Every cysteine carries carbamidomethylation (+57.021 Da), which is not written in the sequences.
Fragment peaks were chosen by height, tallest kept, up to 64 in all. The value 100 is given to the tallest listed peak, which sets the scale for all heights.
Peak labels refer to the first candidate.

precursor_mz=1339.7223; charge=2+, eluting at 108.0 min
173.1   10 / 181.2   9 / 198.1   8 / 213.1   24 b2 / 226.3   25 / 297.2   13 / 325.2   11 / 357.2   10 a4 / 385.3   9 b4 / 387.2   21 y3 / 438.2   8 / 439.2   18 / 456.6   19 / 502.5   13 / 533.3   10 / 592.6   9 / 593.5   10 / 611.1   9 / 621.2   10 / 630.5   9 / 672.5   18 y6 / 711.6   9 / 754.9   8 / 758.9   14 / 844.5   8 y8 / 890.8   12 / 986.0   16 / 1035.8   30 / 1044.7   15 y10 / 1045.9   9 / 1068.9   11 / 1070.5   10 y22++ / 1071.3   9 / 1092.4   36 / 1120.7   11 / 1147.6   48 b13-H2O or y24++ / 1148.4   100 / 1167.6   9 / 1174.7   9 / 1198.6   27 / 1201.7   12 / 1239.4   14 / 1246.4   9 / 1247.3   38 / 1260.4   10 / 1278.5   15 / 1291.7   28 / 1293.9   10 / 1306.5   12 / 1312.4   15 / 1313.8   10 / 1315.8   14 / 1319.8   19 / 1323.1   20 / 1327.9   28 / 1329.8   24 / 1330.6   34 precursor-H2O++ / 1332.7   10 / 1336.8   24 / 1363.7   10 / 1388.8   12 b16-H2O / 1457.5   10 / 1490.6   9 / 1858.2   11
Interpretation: VIATPGAPDSANAGAIVESITAAVDLVR (90%)
Mods: none
Formula: C116H196N32O40
Calculated monoisotopic mass: 2677.4287 Da
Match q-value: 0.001
Protein: 4-hydroxythreonine-4-phosphate dehydrogenase (pdxA, A9VXC3)
Neutral mass: 2677.430 Da

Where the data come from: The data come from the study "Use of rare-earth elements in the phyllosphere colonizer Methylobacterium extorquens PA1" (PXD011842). The sample material stems from Methylorubrum extorquens PA1. Cells lysed in 8 M urea by sonication, reduced with TCEP, alkylated with iodoacetamide, trypsin-digested, C18-desalted; nanoLC on a 50 cm EASY-Spray C18 column, Orbitrap Fusion DDA top-speed with HCD and ion-trap MS2. The sample: strain: PA1; material: bacterial cells. Proteins were digested with trypsin. Fragment spectra were generated by HCD and measured on Orbitrap Fusion. Fragment masses are of low resolution, good to about 0.5 m/z.